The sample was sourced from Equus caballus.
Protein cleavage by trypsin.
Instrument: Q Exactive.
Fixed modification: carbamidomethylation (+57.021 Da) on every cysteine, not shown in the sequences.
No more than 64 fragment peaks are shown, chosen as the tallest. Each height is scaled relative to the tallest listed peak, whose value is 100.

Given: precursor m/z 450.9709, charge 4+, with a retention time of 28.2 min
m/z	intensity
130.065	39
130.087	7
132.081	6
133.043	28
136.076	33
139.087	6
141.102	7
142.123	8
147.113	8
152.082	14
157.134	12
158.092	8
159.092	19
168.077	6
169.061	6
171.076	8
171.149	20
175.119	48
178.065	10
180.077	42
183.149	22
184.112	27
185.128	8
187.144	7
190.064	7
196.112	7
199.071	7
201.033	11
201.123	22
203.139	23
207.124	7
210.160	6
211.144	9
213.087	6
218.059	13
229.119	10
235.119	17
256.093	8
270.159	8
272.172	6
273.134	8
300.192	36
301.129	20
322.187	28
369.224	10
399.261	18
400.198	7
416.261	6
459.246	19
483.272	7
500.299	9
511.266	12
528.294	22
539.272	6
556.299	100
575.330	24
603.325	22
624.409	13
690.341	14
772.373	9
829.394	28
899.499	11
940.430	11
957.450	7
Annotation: 175.119 = y1 +R | 322.187 = y2 +F | 459.246 = y3 +H | 556.299 = y4 +P | 229.119 = y5(3+) +E | 772.373 = y6 +S | 829.394 = y7 +G | 957.450 = y8 +Q | 528.294 = b4 | 158.092 = y1-17 | 539.272 = y4-17 | 940.430 = y8-17 | 210.160 = b2-18 | 211.144 = b2-17 | 511.266 = b4-17 | 500.299 = a4 | 400.198 = VNW internal | 133.043 = Imm-C(cam) | 159.092 = Imm-W
Candidate peptides:
1. KVNWVGCQGSEPHFR, probability 0.99
Molecular formula: C79H117N25O22S
Calculated mass: 1799.8526 Da
Precursor mass error: +1.1 ppm
Matched intensity: 38%
Backbone bonds with an ion: 9 of 14
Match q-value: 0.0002
From protein: Sulfhydryl oxidase (QSOX1, A0A9L0S1K0)
Species: Equus caballus
Neutral mass: 1799.854 Da
Order not shown by the fragments: K1-W4, V5-C7